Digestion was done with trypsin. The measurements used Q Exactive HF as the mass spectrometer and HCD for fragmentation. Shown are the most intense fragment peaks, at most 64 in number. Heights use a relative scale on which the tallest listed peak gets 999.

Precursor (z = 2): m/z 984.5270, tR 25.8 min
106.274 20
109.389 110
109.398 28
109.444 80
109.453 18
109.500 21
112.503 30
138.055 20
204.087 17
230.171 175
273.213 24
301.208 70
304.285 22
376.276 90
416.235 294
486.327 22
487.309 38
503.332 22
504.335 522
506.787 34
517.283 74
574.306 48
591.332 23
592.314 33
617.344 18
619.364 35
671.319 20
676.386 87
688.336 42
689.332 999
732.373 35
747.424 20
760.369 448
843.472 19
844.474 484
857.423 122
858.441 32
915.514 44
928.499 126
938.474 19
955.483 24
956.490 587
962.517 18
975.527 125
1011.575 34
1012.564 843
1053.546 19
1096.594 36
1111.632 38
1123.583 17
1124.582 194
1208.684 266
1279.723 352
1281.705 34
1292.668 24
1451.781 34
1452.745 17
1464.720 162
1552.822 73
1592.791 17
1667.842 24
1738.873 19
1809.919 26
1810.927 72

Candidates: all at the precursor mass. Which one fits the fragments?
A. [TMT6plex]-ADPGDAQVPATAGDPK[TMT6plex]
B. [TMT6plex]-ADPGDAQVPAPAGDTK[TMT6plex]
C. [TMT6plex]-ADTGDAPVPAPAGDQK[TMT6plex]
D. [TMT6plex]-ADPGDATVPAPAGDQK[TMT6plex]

Candidate C. Matching b and y ions: 6 for A, 6 for B, 28 for C and 21 for D.

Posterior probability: 99%
Fragment matches:
m/z 376.276: y1
m/z 504.335: y2
m/z 619.364: y3
m/z 676.386: y4
m/z 747.424: y5
m/z 844.474: y6
m/z 915.514: y7
m/z 1012.564: y8
m/z 506.787: y8(2+)
m/z 1111.632: y9
m/z 1208.684: y10
m/z 1279.723: y11
m/z 1451.781: y13
m/z 1552.822: y14
m/z 1667.842: y15
m/z 301.208: b1
m/z 416.235: b2
m/z 517.283: b3
m/z 574.306: b4
m/z 689.332: b5
m/z 760.369: b6
m/z 857.423: b7
m/z 956.490: b8
m/z 1053.546: b9
m/z 1124.582: b10
m/z 1292.668: b12
m/z 1464.720: b14
m/z 1592.791: b15
m/z 486.327: y2-H2O
m/z 487.309: y2-NH3
m/z 671.319: b5-H2O
m/z 938.474: b8-H2O
m/z 273.213: a1
m/z 732.373: a6
m/z 928.499: a8
m/z 975.527: precursor-H2O(2+)
m/z 230.171: intact tag